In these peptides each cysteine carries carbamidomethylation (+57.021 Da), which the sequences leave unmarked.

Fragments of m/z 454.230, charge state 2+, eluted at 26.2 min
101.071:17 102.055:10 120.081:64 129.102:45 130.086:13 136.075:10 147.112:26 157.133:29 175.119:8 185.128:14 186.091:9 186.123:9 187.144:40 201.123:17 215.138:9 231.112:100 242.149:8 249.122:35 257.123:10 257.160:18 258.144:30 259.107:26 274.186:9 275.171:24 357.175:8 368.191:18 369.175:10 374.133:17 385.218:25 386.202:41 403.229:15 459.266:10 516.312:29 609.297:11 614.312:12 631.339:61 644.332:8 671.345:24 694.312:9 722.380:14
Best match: EFDLQQK (firm)
Bond coverage: 5 of 6 | Protein match: Major antigen-like (LOC116302485, A0A6P8ILG1) | Neutral mass: 906.445 Da | Residues whose order the peaks leave open: E1-F2
Peaks accounted for: 101.071 (imm Q), 102.055 (a1), 120.081 (imm F), 129.102 (y1-H2O), 130.086 (y1-NH3), 147.112 (y1), 242.149 (internal LQ), 249.122 (a2), 257.123 (internal QQ), 257.160 (y2-H2O), 258.144 (y2-NH3), 259.107 (b2-H2O), 275.171 (y2), 357.175 (internal DLQ), 374.133 (b3-H2O), 385.218 (y3-H2O), 386.202 (y3-NH3), 403.229 (y3), 516.312 (y4), 614.312 (y5-NH3), 631.339 (y5)

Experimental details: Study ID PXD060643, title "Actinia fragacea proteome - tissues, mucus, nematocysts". Species: Actinia fragacea. Sample conditions: material: nematocysts; extract: SDT buffer protein extract, trypsin digest. The peptides result from digestion with trypsin. The data come from Q Exactive HF.